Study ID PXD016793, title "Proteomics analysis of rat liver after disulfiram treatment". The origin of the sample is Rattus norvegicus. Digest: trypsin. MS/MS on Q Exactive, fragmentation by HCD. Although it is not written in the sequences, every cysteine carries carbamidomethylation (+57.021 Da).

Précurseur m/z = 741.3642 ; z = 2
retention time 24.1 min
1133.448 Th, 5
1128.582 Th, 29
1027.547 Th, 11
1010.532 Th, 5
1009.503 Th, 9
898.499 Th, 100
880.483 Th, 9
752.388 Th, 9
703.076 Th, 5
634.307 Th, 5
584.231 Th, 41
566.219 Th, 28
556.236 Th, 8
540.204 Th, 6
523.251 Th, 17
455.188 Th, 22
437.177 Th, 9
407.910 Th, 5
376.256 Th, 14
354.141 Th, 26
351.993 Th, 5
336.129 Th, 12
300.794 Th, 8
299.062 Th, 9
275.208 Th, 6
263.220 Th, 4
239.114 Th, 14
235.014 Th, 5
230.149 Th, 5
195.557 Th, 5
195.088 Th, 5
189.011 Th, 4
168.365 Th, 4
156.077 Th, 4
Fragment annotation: 275.208 [y2 +KK], 376.256 [y3 +T], 898.499 [y9], 1027.547 [y10 +E], 1128.582 [y11 +T], 354.141 [b3 +SEH], 455.188 [b4 +T], 584.231 [b5 +E], 880.483 [y9-H2O], 336.129 [b3-H2O], 437.177 [b4-H2O], 566.219 [b5-H2O], 556.236 [a5], 230.149 [internal-TK], 239.114 [internal-HT], 523.251 [internal-PPAAAD]
Candidate: SEHTEPPAAADTKK
Confidence: fairly confident
Modifications: none
Chemical formula: C62H100N18O24
Calculated monoisotopic mass: 1480.7158 Da
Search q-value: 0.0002
Source protein: Na(+)/H(+) exchange regulatory cofactor NHE-RF1 (Nherf1, Q9JJ19)
Residues whose order the peaks leave open: S1-H3, P6-D11